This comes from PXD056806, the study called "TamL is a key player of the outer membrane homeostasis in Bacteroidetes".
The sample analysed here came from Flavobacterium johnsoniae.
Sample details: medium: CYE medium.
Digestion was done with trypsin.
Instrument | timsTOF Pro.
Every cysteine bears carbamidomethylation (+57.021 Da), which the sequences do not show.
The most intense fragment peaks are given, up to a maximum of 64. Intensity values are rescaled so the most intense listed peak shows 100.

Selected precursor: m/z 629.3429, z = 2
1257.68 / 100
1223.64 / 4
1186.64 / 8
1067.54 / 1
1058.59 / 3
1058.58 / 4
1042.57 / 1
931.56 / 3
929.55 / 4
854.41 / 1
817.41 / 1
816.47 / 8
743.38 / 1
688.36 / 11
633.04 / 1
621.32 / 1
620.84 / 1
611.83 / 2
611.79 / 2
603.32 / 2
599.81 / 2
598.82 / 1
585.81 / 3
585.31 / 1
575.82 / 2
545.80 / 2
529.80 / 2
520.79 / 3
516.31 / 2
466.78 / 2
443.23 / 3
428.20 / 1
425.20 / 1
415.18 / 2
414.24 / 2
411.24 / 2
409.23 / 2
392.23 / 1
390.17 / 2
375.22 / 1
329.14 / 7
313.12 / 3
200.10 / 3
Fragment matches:
b2	200.10
b3	329.14
int. GDEL	415.18
b4-NH3	425.20
y4	516.31
y9-H2O(2+)	520.79
y9(2+)	529.80
y10-NH3(2+)	585.31
y6	688.36
y7	816.47
y8	929.55
y9	1058.58
y10	1186.64
precursor	1257.68
Putative IDs:
1. AQELKGDELVR	almost certain, 99%
Modifications: none | Elemental formula: C53H92N16O19 | Error: -1.0 ppm | Matched intensity: 74% | Bond coverage: 6 of 10 | Observed mass: 1256.671 Da | Peptide ends: one end was not made by the enzyme | Order not shown by the fragments: G6-D7, E8-R11